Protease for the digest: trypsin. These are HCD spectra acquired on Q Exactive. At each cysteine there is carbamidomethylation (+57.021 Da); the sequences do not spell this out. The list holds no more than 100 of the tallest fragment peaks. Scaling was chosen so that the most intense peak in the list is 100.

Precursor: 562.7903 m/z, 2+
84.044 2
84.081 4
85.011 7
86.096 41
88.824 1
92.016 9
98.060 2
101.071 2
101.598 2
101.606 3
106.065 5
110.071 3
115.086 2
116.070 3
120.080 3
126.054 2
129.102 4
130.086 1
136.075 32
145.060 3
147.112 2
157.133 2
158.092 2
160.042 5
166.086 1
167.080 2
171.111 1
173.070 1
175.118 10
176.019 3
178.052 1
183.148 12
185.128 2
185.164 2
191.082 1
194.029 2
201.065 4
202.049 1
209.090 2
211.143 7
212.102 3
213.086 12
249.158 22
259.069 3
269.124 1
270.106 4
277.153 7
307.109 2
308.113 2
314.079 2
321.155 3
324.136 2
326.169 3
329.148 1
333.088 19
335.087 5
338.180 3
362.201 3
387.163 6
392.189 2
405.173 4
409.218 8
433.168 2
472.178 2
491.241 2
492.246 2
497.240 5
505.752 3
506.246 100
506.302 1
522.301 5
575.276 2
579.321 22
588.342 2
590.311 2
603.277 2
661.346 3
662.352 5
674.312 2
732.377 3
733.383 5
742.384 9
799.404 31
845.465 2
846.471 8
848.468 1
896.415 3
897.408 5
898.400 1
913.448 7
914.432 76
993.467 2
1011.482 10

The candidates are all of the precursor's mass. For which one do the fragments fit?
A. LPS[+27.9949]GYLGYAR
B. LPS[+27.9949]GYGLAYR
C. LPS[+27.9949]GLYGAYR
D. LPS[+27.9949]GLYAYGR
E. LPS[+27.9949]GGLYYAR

B, namely LPS[+27.9949]GYGLAYR. In terms of matched b and y ions, the counts are 10 for A, 13 for B, 10 for C, 8 for D and 9 for E.

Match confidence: probable, 90%
Peak identities: y1 at 175.118, y2 at 338.180, y3 at 409.218, y4 at 522.301, y5 at 579.321, y6 at 742.384, y7 at 799.404, y8 at 914.432, y9 at 1011.482, y9²⁺ at 506.246, b2 at 211.143, b3 at 326.169, b6 at 603.277, y1-NH3 at 158.092, y2-NH3 at 321.155, y3-NH3 at 392.189, y8-H2O at 896.415, y8-NH3 at 897.408, y9-H2O at 993.467, y9-H2O²⁺ at 497.240, a2 at 183.148, a6 at 575.276, internal-LA-CO at 157.133, internal-GL at 171.111, internal-LA at 185.128, internal-PS[+27.9949] at 213.086, internal-PS[+27.9949]G at 270.106, internal-PS[+27.9949]GY at 433.168, imm. L/I at 86.096, imm. Y at 136.075